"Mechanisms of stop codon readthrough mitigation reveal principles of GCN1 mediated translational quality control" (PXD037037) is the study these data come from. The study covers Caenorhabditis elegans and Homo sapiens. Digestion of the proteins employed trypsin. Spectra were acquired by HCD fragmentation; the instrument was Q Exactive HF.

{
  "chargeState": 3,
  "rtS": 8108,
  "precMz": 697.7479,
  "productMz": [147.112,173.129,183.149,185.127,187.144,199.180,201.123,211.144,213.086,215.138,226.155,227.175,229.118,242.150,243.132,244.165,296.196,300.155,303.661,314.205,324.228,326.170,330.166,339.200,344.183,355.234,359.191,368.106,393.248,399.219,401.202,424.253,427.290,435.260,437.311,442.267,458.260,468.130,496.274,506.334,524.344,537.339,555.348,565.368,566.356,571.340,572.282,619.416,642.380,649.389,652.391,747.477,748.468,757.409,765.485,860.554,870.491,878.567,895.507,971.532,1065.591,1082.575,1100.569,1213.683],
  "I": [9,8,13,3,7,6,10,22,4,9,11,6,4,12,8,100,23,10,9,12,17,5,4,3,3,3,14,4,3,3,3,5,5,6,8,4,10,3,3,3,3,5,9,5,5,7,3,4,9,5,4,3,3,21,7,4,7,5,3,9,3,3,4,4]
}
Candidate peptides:
#1 LSILQPLILETLDALVDPK | firm
Mods: none
Molecular formula: C97H167N21O29
Calculated monoisotopic mass: 2090.2239 Da
Bond coverage: 15 of 18
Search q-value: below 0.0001
Assignments:
- 147.112: y1
- 244.165: y2
- 359.191: y3
- 458.260: y4
- 571.340: y5
- 642.380: y6
- 757.409: y7
- 870.491: y8
- 971.532: y9
- 201.123: b2
- 314.205: b3
- 427.290: b4
- 555.348: b5
- 765.485: b7
- 878.567: b8
- 226.155: y2-H2O
- 1082.575: y10-H2O
- 296.196: b3-H2O
- 537.339: b5-H2O
- 747.477: b7-H2O
- 860.554: b8-H2O
- 173.129: a2
- 183.149: int(PL-CO)
- 185.127: int(AL)
- 187.144: int(TL-CO)
- 199.180: int(IL-CO)
- 211.144: int(PL)
- 213.086: int(DP)
- 215.138: int(TL)
- 227.175: int(IL)
- 229.118: int(LD)
- 242.150: int(LQ)
- 243.132: int(LE)
- 300.155: int(LDA)
- 324.228: int(PLI)
- 326.170: int(LET-H2O)
- 330.166: int(TLD)
- 339.200: int(LQP)
- 344.183: int(LET)
- 355.234: int(ILQ)
- 399.219: int(DALV)
- 401.202: int(TLDA)
- 437.311: int(PLIL)
- 442.267: int(SILQ)
- 566.356: int(PLILE)